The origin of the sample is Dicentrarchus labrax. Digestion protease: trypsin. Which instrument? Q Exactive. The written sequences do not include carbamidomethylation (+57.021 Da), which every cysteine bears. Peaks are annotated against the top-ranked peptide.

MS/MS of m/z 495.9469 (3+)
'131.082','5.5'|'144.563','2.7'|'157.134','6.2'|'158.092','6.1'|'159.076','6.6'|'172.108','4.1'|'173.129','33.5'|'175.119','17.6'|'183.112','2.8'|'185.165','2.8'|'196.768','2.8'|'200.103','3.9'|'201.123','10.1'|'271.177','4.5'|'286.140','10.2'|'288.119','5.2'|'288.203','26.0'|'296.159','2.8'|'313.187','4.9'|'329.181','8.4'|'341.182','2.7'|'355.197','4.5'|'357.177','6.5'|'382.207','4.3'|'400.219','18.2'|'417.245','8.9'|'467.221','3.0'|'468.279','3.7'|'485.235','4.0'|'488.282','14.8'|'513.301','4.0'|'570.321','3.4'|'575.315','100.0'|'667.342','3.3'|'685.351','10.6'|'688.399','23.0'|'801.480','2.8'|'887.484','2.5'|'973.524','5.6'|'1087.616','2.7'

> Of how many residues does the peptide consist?
Residue count: 14.

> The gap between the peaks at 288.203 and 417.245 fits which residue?
Here the gap is 129.042, a match for glutamate (E) with its residue mass of 129.043.

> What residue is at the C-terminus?
Residue: arginine (R).

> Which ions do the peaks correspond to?
y1 (175.119) | y2 (288.203) | y3 (417.245) | y4 (488.282) | y5 (575.315) | y6 (688.399) | y7 (801.480) | y9 (973.524) | b2 (201.123) | b3 (329.181) | b4 (400.219) | b5 (513.301) | b6 (570.321) | b7 (685.351) | y1-NH3 (158.092) | y2-NH3 (271.177) | b2-H2O (183.112) | b4-H2O (382.207) | b7-H2O (667.342) | a2 (173.129) | int SA-CO (131.082) | int SA (159.076) | int QA-CO (172.108) | int QA (200.103) | int LGD (286.140) | int SAE (288.119) | int LQA (313.187) | int ALGD (357.177)

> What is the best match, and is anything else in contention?
1. SLQALGDIISAELR (99%)

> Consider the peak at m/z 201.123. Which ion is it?
Ion b2 is the peak at m/z 201.123: the first 2 residues (SL), charge 1+.